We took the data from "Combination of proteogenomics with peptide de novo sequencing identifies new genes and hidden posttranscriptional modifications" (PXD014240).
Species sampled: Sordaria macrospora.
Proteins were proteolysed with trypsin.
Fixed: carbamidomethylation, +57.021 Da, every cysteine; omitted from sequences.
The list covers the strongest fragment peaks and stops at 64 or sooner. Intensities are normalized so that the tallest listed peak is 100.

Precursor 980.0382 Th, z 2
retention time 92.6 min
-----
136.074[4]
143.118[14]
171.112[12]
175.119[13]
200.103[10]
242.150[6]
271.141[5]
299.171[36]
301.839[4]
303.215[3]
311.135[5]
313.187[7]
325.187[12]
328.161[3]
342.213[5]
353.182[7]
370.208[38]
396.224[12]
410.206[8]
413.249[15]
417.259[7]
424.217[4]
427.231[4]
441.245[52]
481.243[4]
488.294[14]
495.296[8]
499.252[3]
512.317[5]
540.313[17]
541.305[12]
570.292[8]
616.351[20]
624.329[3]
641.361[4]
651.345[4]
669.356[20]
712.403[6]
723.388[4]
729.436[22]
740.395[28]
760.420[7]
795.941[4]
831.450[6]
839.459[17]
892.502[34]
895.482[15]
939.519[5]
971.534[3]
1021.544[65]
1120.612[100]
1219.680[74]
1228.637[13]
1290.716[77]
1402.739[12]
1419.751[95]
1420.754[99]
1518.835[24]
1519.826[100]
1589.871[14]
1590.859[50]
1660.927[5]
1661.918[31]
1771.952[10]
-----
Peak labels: 175.12: y1 +R; 303.22: y2 +K; 417.26: y3 +N; 488.29: y4 +A; 616.35: y5 +Q; 729.44: y6 +L; 892.50: y7 +Y; 1021.54: y8 +E; 1120.61: y9 +V; 1219.68: y10 +V; 1290.72: y11 +A; 1419.75: y12 +E; 1518.84: y13 +V; 1589.87: y14 +A; 171.11: b2 +GI; 299.17: b3 +Q; 370.21: b4 +A; 441.25: b5 +A; 540.31: b6 +V; 669.36: b7 +E; 740.40: b8 +A; 839.46: b9 +V; 712.40: y6-NH3; 1402.74: y12-NH3; 1771.95: y16-NH3; 353.18: b4-NH3; 424.22: b5-NH3; 651.35: b7-H2O; 143.12: a2; 342.21: a4; 413.25: a5; 512.32: a6; 641.36: a7; 971.53: parent-NH3++; 200.10: internal-QA; 242.15: internal-IQ; 271.14: internal-QAA; 313.19: internal-IQA; 427.23: internal-LQAN; 136.07: immonium Y; 1420.75: y12 isotope
Proposed sequence: GIQAAVEAVVEYLQANKR - 0.99
Molecular formula: C86H143N25O27
Calculated mass: 1958.0585 Da
Share of listed intensity explained: 76%
Source protein: Heat shock protein 60 (SMACR_02337, A0A8S8ZTK5)
Location: 142-159
Protein's organism: Sordaria macrospora